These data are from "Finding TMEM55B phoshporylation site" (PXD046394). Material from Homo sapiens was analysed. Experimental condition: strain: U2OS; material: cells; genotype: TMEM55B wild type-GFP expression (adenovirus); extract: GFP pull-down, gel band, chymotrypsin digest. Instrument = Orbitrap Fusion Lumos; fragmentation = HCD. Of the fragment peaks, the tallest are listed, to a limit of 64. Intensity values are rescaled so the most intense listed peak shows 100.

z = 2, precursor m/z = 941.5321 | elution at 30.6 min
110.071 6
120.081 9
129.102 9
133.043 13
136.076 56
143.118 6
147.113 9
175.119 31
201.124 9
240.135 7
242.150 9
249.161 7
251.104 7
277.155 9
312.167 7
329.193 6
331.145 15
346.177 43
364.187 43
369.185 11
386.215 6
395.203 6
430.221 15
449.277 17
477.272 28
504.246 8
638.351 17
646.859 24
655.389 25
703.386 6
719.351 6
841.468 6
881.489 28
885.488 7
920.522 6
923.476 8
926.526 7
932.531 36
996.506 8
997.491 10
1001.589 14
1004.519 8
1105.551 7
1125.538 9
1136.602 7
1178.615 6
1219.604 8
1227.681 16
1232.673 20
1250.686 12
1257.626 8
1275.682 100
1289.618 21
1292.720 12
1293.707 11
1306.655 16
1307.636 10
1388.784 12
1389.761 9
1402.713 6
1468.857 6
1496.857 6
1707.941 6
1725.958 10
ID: LSYLLPSARPELGVGPGR
Confidence in the match: very high, 99%
Monoisotopic mass: 1881.0472 Da
Error: +1.3 ppm
Cleavages seen: 9 of 17
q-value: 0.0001
Precursor neutral mass: 1881.050 Da
Residues the ladder does not order: L1-S2, P6-R9, P10-E11, L12-V14, P16-G17
Peak assignments: [(175.119, "y_1"), (329.193, "y_3"), (386.215, "y_4"), (655.389, "y_7"), (881.489, "y_9"), (1292.720, "y_13"), (646.859, "y_13^2"), (841.468, "y_16^2"), (201.124, "b_2"), (364.187, "b_3"), (477.272, "b_4"), (1001.589, "b_9"), (1227.681, "b_11"), (1496.857, "b_14"), (1707.941, "b_17"), (312.167, "y_3-NH3"), (369.185, "y_4-NH3"), (1178.615, "y_12-NH3"), (1275.682, "y_13-NH3"), (1388.784, "y_14-NH3"), (346.177, "b_3-H2O"), (449.277, "a_4"), (1468.857, "a_14"), (932.531, "p-H2O^2"), (249.161, "int YL-CO"), (251.104, "int SY"), (277.155, "int YL"), (136.076, "imm Y")]